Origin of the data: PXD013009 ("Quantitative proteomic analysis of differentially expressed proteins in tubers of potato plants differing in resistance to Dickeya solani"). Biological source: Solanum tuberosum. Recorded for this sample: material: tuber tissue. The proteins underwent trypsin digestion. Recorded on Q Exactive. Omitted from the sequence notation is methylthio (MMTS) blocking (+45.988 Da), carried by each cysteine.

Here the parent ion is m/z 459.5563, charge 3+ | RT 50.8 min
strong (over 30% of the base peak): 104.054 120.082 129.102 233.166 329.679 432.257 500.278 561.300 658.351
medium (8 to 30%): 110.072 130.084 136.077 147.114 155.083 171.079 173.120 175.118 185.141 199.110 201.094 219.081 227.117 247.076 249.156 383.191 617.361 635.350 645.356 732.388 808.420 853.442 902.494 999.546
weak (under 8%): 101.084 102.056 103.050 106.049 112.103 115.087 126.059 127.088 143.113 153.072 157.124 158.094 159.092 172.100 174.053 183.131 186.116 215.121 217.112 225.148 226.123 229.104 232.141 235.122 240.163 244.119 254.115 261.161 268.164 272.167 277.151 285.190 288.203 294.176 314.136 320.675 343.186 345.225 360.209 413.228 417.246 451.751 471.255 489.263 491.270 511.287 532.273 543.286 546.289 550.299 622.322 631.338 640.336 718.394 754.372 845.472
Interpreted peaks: y1 +K = 147.114, y4 +ENV = 489.263, y5 +K = 617.361, y6 +D = 732.388, y7 +L = 845.472, y8 +G = 902.494, y8²⁺ = 451.751, y9 +P = 999.546, y9²⁺ = 500.278, b2 +MD = 247.076, y1-H2O = 129.102, y1-NH3 = 130.084, y3-NH3²⁺ = 172.100, y4-H2O = 471.255, y9-H2O²⁺ = 491.270, a2 = 219.081, int PGL = 268.164, int PGLD = 383.191, int PGLDK = 511.287, imm E = 102.056, imm M = 104.054
Suggested sequence: MDMPGLDKENVK
Estimated confidence: very high, 99%
Modified residues: none | Share of listed intensity explained: 28% | Bonds covered: 8 of 11 | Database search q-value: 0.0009 | Protein's organism: Solanum tuberosum | Observed mass: 1375.647 Da | Residues the ladder does not order: M1-D2, E9-V11